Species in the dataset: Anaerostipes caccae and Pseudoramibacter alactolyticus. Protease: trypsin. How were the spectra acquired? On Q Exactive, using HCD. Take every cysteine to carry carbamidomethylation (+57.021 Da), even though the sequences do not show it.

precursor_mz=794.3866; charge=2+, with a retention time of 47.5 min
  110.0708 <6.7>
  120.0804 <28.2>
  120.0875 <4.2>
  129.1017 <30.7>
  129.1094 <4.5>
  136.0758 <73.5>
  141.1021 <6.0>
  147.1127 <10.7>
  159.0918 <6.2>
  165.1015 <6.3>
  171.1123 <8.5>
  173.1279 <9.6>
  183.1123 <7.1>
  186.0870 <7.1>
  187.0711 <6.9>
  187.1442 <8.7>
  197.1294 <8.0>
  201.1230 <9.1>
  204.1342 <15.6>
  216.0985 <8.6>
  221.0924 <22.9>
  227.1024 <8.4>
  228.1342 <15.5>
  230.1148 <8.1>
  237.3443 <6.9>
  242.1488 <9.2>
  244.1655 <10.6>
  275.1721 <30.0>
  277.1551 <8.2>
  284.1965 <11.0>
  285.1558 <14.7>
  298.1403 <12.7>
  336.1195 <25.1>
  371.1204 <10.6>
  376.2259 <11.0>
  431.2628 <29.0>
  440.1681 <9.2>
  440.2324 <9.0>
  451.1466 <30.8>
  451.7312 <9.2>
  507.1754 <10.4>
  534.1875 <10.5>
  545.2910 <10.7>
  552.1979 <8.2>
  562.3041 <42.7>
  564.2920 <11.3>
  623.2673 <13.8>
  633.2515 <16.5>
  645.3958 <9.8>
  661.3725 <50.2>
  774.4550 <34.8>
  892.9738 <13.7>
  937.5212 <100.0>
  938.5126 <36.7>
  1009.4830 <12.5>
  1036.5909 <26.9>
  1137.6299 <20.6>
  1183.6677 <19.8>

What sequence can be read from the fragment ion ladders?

For the precursor at m/z 794.3866 in charge state 2+, the neutral mass is 1586.759 Da.

y-ion series, C-terminus onward, starting at 19.018 (water plus a proton):
y1 147.1127: +128.0949 = K
y2 204.1342: +57.0215 = G
y3 275.1721: +71.0379 = A
y 431.2628: +156.0907 = a gap that may be R, or G + V (this step gives no order)
y 562.3041: +131.0413 = M
y 661.3725: +99.0684 = V
y 774.4550: +113.0825 = L/I
y 937.5212: +163.0662 = Y
y 1036.5909: +99.0697 = V
y 1137.6299: +101.0390 = T
From the last y ion up to MH+: 450.14 = a stretch that the mass alone does not identify

b series from the N-terminal end, starting value H+ (1.007):
b2 221.0924: +220.0851 = a gap that may be G + Y (this step gives no order)
b3 336.1195: +115.0271 = D
b4 451.1466: +115.0271 = D
b5 552.1979: +101.0513 = T

What the steps support is <gap 220.0851>DDTVYLVM<gap 156.0907>AGK; they leave the rest open. Any L could be I.

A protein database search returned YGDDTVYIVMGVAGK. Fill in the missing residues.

The gap of 220.0851 is YG, calculated 220.085.
The gap of 156.0907 is GV, calculated 156.090.
Peptide mass: 1586.765 Da (calculated).

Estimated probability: 0.90
Peaks accounted for:
129.1017,y1-H2O
136.0758,immonium Y
147.1127,y1
171.1123,VA internal
173.1279,TV-CO internal
183.1123,TV-H2O internal
201.1230,TV internal
204.1342,y2
221.0924,b2
228.1342,GVA internal
275.1721,y3
277.1551,YI internal
285.1558,GVAG internal
336.1195,b3
376.2259,VYI internal
431.2628,y5
451.1466,b4
534.1875,b5-H2O
552.1979,b5
562.3041,y6
633.2515,b6-H2O
661.3725,y7
774.4550,y8
937.5212,y9
1036.5909,y10
1137.6299,y11